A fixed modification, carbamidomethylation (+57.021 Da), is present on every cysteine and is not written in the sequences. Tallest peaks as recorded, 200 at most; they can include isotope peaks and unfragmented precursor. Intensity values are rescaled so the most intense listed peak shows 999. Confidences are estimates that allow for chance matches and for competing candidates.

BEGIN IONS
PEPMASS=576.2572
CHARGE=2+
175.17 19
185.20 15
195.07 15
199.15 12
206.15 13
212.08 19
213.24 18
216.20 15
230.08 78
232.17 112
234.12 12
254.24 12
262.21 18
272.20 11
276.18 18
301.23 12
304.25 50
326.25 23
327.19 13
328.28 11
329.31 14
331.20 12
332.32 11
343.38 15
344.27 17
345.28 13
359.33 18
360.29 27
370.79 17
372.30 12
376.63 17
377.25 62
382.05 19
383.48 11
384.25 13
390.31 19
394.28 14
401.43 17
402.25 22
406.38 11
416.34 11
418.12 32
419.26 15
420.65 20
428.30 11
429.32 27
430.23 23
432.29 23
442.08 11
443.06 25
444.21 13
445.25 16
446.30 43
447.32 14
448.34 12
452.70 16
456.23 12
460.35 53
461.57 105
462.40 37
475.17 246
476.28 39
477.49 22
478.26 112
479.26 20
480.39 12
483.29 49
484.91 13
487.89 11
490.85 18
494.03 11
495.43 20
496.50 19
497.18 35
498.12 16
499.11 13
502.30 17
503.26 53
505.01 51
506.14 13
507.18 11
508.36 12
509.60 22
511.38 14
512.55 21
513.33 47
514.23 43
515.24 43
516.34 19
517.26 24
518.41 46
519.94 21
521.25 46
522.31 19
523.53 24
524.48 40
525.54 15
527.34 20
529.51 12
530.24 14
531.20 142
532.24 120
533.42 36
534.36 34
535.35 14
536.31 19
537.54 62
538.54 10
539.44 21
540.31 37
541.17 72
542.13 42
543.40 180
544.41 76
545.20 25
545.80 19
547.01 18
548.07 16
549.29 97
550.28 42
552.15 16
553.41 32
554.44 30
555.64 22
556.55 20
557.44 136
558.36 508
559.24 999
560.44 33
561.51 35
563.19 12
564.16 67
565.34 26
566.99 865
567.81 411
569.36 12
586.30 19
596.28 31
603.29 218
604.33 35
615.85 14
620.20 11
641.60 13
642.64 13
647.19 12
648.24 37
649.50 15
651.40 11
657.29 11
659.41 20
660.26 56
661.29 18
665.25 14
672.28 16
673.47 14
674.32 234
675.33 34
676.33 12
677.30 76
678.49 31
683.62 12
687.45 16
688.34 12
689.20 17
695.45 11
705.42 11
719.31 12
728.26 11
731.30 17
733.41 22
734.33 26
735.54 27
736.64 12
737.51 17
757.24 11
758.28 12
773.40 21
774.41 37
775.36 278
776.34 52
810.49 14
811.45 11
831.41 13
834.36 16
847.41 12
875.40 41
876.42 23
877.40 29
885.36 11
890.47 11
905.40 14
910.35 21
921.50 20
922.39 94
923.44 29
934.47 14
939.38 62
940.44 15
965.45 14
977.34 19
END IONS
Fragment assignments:
p-H2O 2+	566.99
y7	775.36
y4	475.17
y6	674.32
y5	603.29
b5-H2O	531.20
b4	478.26
y8 2+	461.57
b5	549.29
y8	922.39
b2	230.08
b6	677.30
b6-NH3	660.26
y7 iso1	776.34
y2	304.25
b5 iso1	550.28
y4 iso1	476.28
y5 iso1	604.33
y6 iso1	675.33
y3	418.12
b6 iso1	678.49
y8 iso1	923.44
b7	734.33
b4 iso1	479.26
b6-NH3 iso1	661.29
Top hit: DNFTAQGNER
Posterior probability: 99%
Close rivals: none
Modified residues: none; Chemical formula: C46H70N16O19; Calculated mass: 1150.5003 Da; Explained intensity: 33%; Cleavages seen: 7 of 9; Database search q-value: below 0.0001

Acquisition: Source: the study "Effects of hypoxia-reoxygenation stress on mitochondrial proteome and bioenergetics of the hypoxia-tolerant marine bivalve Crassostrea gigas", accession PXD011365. Material from Magallana gigas was analysed. Experimental condition: material: gill mitochondria; extract: phosphoprotein-enriched mitochondrial proteins. The digest was prepared with trypsin. Fragments were measured at unit resolution, so match them within 0.5 m/z.